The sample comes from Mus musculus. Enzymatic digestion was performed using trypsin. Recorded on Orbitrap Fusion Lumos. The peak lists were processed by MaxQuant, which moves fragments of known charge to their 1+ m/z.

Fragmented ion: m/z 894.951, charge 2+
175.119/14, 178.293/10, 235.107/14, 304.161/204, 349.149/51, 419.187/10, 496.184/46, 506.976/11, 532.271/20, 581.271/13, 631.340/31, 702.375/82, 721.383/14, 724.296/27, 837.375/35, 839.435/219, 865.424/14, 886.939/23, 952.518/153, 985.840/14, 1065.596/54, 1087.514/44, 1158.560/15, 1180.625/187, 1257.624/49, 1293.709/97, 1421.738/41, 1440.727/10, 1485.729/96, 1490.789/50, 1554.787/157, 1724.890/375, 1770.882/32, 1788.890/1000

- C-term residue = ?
  Arginine, i.e. R.

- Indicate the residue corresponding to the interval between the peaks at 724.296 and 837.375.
  The spacing comes out at 113.079. That corresponds to leucine or isoleucine (L/I), residue mass 113.084.

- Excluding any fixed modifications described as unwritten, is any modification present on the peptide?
  Yes (oxidation on M4).

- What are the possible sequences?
  AYNM[Oxidation]LDIIHAVIDER
How sure: 0.99

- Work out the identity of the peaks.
  175.119 -> y1; 304.161 -> y2; 419.187 -> y3; 532.271 -> y4; 631.340 -> y5; 702.375 -> y6; 839.435 -> y7; 952.518 -> y8; 1065.596 -> y9; 1180.625 -> y10; 1293.709 -> y11; 1554.787 -> y13; 235.107 -> b2; 349.149 -> b3; 496.184 -> b4; 724.296 -> b6; 837.375 -> b7; 1087.514 -> b9; 1158.560 -> b10; 1257.624 -> b11; 1485.729 -> b13; 1490.789 -> y13-64; 1421.738 -> b13-64; 1788.890 -> parent